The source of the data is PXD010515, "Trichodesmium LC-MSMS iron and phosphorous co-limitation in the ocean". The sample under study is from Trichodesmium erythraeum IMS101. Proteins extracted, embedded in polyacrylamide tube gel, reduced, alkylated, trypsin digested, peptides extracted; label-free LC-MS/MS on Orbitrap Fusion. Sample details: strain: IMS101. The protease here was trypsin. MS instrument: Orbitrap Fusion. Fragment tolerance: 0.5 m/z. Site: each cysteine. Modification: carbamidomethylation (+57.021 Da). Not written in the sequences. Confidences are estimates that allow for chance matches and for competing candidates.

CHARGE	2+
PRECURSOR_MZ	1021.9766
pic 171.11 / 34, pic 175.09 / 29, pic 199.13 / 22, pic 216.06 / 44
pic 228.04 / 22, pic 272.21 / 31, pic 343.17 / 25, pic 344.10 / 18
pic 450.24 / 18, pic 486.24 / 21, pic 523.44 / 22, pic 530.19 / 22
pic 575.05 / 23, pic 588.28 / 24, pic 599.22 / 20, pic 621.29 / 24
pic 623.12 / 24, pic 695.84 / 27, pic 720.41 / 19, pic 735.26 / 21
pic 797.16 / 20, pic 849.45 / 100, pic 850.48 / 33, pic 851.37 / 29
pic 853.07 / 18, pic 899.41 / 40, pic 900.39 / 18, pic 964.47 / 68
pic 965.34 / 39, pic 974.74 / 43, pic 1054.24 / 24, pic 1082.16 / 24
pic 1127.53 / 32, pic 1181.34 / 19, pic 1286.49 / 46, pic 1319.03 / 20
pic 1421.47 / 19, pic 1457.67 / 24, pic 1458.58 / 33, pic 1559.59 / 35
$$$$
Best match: VVSQATGDGTYN(+0.98)EVFMAPR
Estimated confidence: confident
Other possibilities: none
PTMs: deamidation on N12; Molecular formula: C88H135N23O31S; Calculated monoisotopic mass: 2041.9415 Da; Error: -1.4 ppm; Explained intensity: 46%; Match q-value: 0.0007; Source protein: Nitrogenase protein alpha chain (nifD, O84929); Protein positions: 251-269; Organism: Trichodesmium erythraeum; Order not shown by the fragments: S3-T6, G7-T10, F15-M16
Identified fragments: 175.09: y1+; 272.21: y2+; 343.17: y3+; 621.29: y5+; 720.41: y6+; 849.45: y7+; 964.47: y8+; 1127.53: y9+; 1457.67: y13+; 199.13: b2+; 899.41: b10-NH3+; 171.11: a2+; 850.48: y7+ isotope; 900.39: b10-NH3+ isotope; 965.34: y8+ isotope